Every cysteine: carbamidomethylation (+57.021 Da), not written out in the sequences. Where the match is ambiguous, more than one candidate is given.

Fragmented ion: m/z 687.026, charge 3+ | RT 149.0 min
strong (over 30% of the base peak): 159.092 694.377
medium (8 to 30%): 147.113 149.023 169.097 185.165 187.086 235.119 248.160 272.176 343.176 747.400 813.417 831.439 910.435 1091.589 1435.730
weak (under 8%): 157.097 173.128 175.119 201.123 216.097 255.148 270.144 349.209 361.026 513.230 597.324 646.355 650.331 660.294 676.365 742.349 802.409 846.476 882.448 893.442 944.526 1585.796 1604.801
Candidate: GVWLPATNEFLHPTFTTK
Probability: 99%
PTMs: none | Backbone bonds with an ion: 12 of 17
Ion assignments:
159.09: W immonium
694.38: y6
343.18: b3
831.44: y7
169.10: internal-PA
1091.59: y9
1435.73: y12
147.11: y1
235.12: internal-HP
248.16: y2
676.37: y6-H2O
349.21: y3
802.41: y14++
513.23: internal-PATNE
1585.80: y14-H2O
597.32: y5
660.29: internal-PATNEF
270.14: internal-PAT
157.10: b2
216.10: internal-TN
944.53: y8

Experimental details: This sample is of Schistosoma mansoni origin. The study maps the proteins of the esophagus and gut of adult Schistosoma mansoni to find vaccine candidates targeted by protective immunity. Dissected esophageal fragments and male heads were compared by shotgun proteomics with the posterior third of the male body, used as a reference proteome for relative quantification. Conditions of this sample: material: male head; time: adult, 45 days after mouse infection; sex: male. Protease for the digest: trypsin.